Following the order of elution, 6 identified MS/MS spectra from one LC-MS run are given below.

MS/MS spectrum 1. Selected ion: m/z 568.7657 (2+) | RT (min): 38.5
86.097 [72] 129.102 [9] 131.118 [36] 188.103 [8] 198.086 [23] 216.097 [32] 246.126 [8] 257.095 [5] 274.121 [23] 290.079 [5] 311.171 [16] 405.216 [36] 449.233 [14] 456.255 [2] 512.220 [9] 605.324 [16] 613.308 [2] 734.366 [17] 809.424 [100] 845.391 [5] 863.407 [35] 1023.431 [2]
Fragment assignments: [(449.233, "y4"), (605.324, "y6"), (734.366, "y7"), (863.407, "y8"), (1023.431, "y9"), (512.220, "y9^2"), (274.121, "b2"), (129.102, "y1-H2O"), (845.391, "y8-H2O"), (246.126, "a2"), (188.103, "int(NT-CO)"), (198.086, "int(NT-H2O)"), (216.097, "int(NT)"), (290.079, "int(C[+57.0215]E)"), (86.097, "Imm-L/I")]
Likeliest peptide: LC[+57.0215]EEGVSNTK
Match confidence: high
Alternative assignments: none in contention
PTMs: carbamidomethylation on C2
Molecular formula: C45H77N13O19S
Monoisotopic mass: 1135.5179 Da
Precursor neutral mass: 1135.517 Da

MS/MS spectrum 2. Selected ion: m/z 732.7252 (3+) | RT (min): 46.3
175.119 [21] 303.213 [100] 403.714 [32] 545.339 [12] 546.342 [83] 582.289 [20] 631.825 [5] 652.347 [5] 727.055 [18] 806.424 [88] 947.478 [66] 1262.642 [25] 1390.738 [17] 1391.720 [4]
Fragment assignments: [(175.119, "y1"), (303.213, "y2"), (652.347, "y5"), (806.424, "y7"), (403.714, "y7^2"), (582.289, "b10^2"), (1262.642, "b11"), (631.825, "b11^2"), (1390.738, "b12"), (947.478, "b17^2"), (727.055, "prec-NH3^3")]
Likeliest peptide: IEVHLRDENGVKPGPHDKR
Match confidence: fairly high
Alternative assignments: none in contention
PTMs: none
Molecular formula: C94H154N32O29
Monoisotopic mass: 2195.1559 Da
Precursor neutral mass: 2195.154 Da

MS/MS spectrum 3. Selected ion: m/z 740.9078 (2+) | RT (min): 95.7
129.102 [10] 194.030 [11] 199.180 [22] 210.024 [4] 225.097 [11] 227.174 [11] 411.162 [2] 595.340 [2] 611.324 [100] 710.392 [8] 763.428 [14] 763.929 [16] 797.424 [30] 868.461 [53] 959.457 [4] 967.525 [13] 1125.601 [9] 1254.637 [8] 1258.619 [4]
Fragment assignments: [(611.324, "y6"), (710.392, "y7"), (797.424, "y8"), (868.461, "y9"), (967.525, "y10"), (1125.601, "y12"), (1254.637, "y13"), (227.174, "b2"), (595.340, "b6-H2O"), (199.180, "a2")]
Likeliest peptide: LIEGTVASVPPQGGR
Match confidence: high
Alternative assignments: none in contention
PTMs: none
Molecular formula: C64H109N19O21
Monoisotopic mass: 1479.8045 Da
Precursor neutral mass: 1479.801 Da

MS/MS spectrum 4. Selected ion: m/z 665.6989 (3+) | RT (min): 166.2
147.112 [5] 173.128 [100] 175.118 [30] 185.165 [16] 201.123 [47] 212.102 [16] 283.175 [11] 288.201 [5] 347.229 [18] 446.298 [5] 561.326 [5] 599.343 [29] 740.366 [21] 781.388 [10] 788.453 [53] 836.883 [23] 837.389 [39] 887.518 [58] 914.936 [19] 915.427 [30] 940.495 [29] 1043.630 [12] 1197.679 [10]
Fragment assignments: [(147.112, "y1"), (347.229, "y3"), (446.298, "y4"), (561.326, "y5"), (788.453, "y7"), (887.518, "y8"), (1197.679, "y12"), (599.343, "y12^2"), (201.123, "b2"), (781.388, "b8-NH3"), (173.128, "a2"), (212.102, "int(NP)")]
Likeliest peptide: TVANQLGNPGGVVNIDVSLK
Match confidence: fairly high
Alternative assignments: none in contention
PTMs: none
Molecular formula: C86H147N25O29
Monoisotopic mass: 1994.0797 Da
Precursor neutral mass: 1994.075 Da

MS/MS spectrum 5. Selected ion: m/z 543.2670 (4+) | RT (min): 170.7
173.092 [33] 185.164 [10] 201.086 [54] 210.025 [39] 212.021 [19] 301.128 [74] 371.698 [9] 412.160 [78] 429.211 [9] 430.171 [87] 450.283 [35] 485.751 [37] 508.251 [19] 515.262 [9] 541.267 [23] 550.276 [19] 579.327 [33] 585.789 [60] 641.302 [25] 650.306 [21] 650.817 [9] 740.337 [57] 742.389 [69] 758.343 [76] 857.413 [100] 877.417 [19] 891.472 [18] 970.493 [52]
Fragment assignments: [(450.283, "y3"), (579.327, "y4"), (742.389, "y5"), (371.698, "y5^2"), (857.413, "y6"), (429.211, "y6^2"), (970.493, "y7"), (485.751, "y7^2"), (550.276, "y8^2"), (585.789, "y9^2"), (650.306, "y10^2"), (508.251, "b5"), (758.343, "b7"), (541.267, "y8-H2O^2"), (641.302, "y10-H2O^2"), (740.337, "b7-H2O"), (173.092, "int(EA-CO)"), (201.086, "int(EA)"), (412.160, "int(HEY-H2O)"), (430.171, "int(HEY)")]
Likeliest peptide: AGLHEYSLEAELDYEFRK
Match confidence: high
Alternative assignments: none in contention
PTMs: none
Molecular formula: C98H144N24O32
Monoisotopic mass: 2169.0378 Da
Precursor neutral mass: 2169.039 Da

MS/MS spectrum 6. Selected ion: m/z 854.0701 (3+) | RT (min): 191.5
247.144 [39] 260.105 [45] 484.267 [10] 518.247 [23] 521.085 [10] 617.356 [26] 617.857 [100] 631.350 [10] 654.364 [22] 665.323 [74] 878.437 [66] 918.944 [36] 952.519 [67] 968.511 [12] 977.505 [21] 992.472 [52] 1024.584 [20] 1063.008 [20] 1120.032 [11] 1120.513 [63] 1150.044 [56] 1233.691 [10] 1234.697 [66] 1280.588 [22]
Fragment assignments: [(665.323, "y7"), (878.437, "y9"), (977.505, "y10"), (247.144, "b2"), (631.350, "b6"), (1280.588, "b11")]
Likeliest peptide: VFLEAAPEEMYSTDVNVSAAAMSK
Match confidence: fairly high
Alternative assignments: none in contention
PTMs: none
Molecular formula: C111H174N26O39S2
Monoisotopic mass: 2559.1873 Da
Precursor neutral mass: 2559.188 Da

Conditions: Material from Pseudomonas putida KT2440 was analysed. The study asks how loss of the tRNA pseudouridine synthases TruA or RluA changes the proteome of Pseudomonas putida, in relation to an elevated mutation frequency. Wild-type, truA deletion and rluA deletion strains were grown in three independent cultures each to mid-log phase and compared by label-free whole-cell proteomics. Recorded for this sample: strain: PaW85 (KT2440 isogenic); material: whole cells; genotype: rluA deletion; medium: M9 glucose + casamino acids; time: mid-log phase. Peptides were produced with trypsin as the protease. The mass spectrometer was LTQ Orbitrap XL.